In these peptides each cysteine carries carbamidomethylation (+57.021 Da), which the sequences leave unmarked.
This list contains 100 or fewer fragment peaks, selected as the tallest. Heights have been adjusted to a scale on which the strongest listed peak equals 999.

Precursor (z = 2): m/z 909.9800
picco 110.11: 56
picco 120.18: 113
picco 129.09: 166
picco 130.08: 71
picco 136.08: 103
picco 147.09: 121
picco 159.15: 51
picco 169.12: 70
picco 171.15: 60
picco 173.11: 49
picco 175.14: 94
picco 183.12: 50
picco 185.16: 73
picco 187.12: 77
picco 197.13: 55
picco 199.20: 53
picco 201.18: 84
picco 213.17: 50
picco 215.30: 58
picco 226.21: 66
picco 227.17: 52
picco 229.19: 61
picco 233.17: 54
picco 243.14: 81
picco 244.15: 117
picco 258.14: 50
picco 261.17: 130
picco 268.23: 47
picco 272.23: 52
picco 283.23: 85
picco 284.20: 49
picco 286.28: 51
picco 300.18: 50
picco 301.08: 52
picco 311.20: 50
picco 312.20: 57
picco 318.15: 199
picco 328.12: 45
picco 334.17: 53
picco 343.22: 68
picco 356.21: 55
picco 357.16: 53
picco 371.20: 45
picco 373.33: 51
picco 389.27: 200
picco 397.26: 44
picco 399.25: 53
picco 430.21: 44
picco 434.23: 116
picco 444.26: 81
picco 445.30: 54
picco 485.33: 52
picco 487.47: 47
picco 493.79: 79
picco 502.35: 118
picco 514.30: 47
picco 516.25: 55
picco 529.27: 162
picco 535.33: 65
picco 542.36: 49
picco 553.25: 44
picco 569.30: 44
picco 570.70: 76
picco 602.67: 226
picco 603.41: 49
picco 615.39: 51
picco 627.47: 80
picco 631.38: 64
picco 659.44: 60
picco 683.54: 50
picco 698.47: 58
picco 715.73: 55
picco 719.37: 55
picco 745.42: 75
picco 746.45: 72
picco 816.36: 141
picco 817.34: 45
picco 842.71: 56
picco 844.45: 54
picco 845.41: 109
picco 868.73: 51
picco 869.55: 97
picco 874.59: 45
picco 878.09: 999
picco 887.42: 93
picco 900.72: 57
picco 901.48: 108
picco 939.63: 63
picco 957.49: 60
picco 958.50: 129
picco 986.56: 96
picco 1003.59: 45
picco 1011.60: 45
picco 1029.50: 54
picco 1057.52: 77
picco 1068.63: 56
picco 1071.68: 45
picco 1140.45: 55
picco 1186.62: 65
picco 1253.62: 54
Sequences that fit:
* NYRPVADAVAM(+15.99)LLAGNK [almost certain]
Modifications: oxidation on M11 | Chemical formula: C79H131N23O24S | Monoisotopic mass: 1817.9458 Da | Backbone bonds with an ion: 11 of 16 | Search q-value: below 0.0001 | Residues the ladder does not order: N1-R3, P4-D7
Peaks accounted for:
389.27 → y4
318.15 → y3
129.09 → y1-H2O
529.27 → b10²⁺
816.36 → b7
261.17 → y2
958.50 → a9
147.09 → y1
502.35 → y5
244.15 → y2-NH3
434.23 → b3
136.08 → Y immonium
869.55 → b8-H2O
986.56 → b9
887.42 → b8
243.14 → y2-H2O
444.26 → b8²⁺
1057.52 → b10
745.42 → y7-NH3
1186.62 → b11-H2O
485.33 → y5-NH3
615.39 → y6
300.18 → y3-H2O
514.30 → b4-NH3
371.20 → y4-H2O
817.34 → b7+i
1003.59 → y10

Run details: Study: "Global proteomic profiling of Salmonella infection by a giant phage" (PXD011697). Sampled organism(s): Salmonella phage SPN3US. The sample: material: cells; medium: M9CA medium with glucose. enzyme=trypsin. Acquired on Orbitrap Fusion Lumos. Fragment masses are of low resolution, good to about 0.5 m/z.